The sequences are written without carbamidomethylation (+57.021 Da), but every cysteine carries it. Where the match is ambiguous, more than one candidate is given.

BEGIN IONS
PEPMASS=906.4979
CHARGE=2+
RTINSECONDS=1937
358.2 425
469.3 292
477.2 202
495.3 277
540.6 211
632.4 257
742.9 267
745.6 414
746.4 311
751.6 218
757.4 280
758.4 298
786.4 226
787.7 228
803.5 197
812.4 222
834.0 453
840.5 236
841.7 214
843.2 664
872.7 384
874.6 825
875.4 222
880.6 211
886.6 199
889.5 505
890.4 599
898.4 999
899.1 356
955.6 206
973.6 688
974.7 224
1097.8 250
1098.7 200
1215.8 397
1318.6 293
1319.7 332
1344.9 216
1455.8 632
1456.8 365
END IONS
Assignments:
898.4  prec-NH3++
1215.8  b(10)
469.3  y(4)
757.4  y(7)
1097.8  y(10)
540.6  y(5)
1098.7  y(10) isotope
Possible sequences:
1) KPVQYVLVQCGAPQPK - probable, 90%
Mods: only the fixed ones; Formula: C82H134N22O22S; Precursor error: +2.7 ppm; Explained intensity: 19%; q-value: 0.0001; Neutral mass: 1810.981 Da; Order not fixed by the main ion series: K1-V6, L7-Q9, P13-K16

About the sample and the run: This one is from Cutibacterium granulosum DSM 20700. Digestion: trypsin. The instrument was Orbitrap Fusion Lumos, and the fragmentation method was CID. Low-resolution MS/MS; allow 0.5 m/z on fragment masses.